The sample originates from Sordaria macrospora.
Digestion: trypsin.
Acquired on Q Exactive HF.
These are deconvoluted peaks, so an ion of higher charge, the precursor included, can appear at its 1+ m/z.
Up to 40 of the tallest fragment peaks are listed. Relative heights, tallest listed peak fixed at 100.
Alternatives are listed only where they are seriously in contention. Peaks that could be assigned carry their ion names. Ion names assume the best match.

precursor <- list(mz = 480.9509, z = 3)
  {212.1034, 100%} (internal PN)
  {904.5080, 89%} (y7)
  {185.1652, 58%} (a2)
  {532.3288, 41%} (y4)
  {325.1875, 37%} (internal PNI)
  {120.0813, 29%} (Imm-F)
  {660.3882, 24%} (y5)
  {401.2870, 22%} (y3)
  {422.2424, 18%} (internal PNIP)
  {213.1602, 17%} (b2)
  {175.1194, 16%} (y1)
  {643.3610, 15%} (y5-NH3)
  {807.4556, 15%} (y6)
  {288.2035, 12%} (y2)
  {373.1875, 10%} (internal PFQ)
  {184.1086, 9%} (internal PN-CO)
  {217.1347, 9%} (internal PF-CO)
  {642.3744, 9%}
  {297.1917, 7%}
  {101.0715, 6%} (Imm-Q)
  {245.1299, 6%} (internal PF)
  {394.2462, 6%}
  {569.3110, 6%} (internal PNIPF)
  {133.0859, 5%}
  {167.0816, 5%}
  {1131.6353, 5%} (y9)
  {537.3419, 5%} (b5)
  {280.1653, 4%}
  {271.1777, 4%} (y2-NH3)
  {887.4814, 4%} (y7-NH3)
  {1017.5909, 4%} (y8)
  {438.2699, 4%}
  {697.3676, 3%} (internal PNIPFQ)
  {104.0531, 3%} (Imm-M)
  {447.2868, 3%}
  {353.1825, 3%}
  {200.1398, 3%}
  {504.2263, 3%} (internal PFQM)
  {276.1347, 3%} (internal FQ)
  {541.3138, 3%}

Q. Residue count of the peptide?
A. Length: 12 residues.

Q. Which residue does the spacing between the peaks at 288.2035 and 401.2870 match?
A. The spacing of 113.0835 matches leucine or isoleucine (L/I), whose residue mass is 113.0841.

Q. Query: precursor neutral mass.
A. In daltons, 1439.831, from (m/z − 1.00728) × 3.

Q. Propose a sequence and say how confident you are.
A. LVPNIPFQMLLR 99%

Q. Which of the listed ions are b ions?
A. b2 and b5.

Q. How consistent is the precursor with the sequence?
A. From the calculated m/z, 480.9514, an error of -1.0 ppm follows.

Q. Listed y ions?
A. y1, y2, y3, y4, y5, y6, y7, y8 and y9.